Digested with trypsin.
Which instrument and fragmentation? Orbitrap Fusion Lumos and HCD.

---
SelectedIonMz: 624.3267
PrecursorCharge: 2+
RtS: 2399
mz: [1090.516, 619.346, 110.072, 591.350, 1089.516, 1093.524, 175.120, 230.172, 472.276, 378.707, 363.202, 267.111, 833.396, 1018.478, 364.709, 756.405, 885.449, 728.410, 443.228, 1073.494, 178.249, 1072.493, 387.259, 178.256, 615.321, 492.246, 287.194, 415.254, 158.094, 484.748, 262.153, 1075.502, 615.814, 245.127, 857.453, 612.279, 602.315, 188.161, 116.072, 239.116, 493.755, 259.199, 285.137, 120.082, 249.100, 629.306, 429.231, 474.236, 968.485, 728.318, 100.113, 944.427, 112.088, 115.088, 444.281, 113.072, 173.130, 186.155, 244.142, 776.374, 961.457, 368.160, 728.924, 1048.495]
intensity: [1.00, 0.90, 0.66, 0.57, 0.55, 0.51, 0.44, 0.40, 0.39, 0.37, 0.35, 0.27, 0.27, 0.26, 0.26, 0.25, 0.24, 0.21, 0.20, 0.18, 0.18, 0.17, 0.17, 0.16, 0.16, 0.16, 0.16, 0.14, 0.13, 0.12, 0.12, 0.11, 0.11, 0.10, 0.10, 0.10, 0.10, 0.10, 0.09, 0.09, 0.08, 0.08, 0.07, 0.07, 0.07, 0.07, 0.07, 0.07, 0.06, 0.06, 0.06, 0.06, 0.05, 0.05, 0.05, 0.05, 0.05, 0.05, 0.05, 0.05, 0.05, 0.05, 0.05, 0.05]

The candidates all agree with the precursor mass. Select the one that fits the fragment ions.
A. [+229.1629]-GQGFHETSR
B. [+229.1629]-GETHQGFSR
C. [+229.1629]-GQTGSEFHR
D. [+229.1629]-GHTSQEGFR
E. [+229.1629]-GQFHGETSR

(A)
For the b and y ions, the match counts are 17 for A, 5 for B, 5 for C, 3 for D and 13 for E.

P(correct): 99%
Peak labels: 619.346: b4, 110.072: Imm-H, 591.350: a4, 175.120: y1, 230.172: tag ion, 472.276: b3, 378.707: b5(2+), 363.202: y3, 267.111: int(HE), 833.396: y7, 756.405: b5, 885.449: b6, 728.410: a5, 443.228: b6(2+), 387.259: a2, 615.321: parent-18(2+), 492.246: y4, 287.194: b1, 415.254: b2, 158.094: y1-17, 484.748: b7-18(2+), 262.153: y2, 615.814: parent-17(2+), 245.127: y2-17, 857.453: a6, 612.279: y5-17, 602.315: b4-17, 239.116: int(HE-28), 493.755: b7(2+), 259.199: a1, 285.137: int(FH), 120.082: Imm-F, 249.100: int(HE-18), 629.306: y5, 474.236: y4-18, 968.485: b7-18, 944.427: y8-17, 112.088: Imm-R-17, 444.281: a3, 244.142: y2-18, 776.374: y6, 961.457: y8, 368.160: int(HET)